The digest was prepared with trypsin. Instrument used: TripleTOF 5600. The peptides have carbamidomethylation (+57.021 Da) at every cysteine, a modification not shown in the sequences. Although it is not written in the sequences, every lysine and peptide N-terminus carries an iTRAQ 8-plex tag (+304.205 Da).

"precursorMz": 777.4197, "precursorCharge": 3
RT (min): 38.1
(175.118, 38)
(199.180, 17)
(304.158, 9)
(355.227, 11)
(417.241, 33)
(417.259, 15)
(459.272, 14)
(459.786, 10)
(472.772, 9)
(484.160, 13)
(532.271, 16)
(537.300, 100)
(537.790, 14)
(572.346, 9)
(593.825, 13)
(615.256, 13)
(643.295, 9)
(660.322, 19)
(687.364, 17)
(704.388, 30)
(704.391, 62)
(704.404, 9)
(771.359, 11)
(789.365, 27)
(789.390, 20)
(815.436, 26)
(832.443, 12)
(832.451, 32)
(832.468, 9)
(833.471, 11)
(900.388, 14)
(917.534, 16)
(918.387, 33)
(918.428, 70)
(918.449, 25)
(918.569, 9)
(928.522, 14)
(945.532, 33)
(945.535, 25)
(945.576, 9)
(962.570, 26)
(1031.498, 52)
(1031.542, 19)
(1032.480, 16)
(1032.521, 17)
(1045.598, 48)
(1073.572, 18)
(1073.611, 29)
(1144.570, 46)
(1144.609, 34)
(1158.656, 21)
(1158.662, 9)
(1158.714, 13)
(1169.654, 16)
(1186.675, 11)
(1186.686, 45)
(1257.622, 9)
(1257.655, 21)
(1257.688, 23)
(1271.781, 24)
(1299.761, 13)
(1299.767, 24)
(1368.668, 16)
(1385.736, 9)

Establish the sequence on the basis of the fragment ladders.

Since the precursor at m/z 777.4197 has charge 3+, its neutral mass is 2329.237 Da.

y ladder from the C-terminus, baseline water + proton = 19.018:
y1 175.118: +156.100 = R
y2 304.158: +129.040 = E
y3 417.241: +113.083 = L/I
y4 532.271: +115.030 = D
y5 660.322: +128.051 = Q
y6 789.365: +129.043 = E
y8 1031.498: +242.133 = possibly E + L/I (order not shown)
y9 1144.570: +113.072 = L/I
y10 1257.655: +113.085 = L/I
Remaining mass between the last y ion and MH+: 1072.59 = a gap, not read here

b-ion series, N-terminus onward, starting at 1.007 (a proton):
b? 704.404: +703.397 = a gap, not read here
b? 832.451: +128.047 = Q
b? 945.535: +113.084 = L/I
b? 1073.611: +128.076 = Q
b? 1186.686: +113.075 = L/I
b? 1299.767: +113.081 = L/I

That gives <gap 703.397>QLQLL<gap 242.133>EQDLER; these steps do not settle the rest. Mass does not tell L from I, so L stands for either.

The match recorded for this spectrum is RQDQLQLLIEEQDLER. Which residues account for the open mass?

- (+304.21)-RQD: calculated 703.392, observed 703.397
- IE: calculated 242.127, observed 242.133
Whole peptide: calculated 2329.254 Da, measured 2329.237.

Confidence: 99%
Identified fragments: 175.12 (y1); 304.16 (y2); 417.24 (y3); 532.27 (y4); 537.30 (b6++); 572.35 (b2-NH3); 643.30 (y5-NH3); 660.32 (y5); 687.36 (b3-NH3); 704.40 (b3); 771.36 (y6-H2O); 789.37 (y6); 815.44 (b4-NH3); 832.45 (b4); 900.39 (y7-H2O); 918.43 (y7); 928.52 (b5-NH3); 945.54 (b5); 1031.50 (y8); 1045.60 (a6); 1073.61 (b6); 1144.57 (y9); 1169.65 (b7-NH3); 1186.69 (b7); 1257.66 (y10); 1299.77 (b8); 1368.67 (y11-NH3); 1385.74 (y11)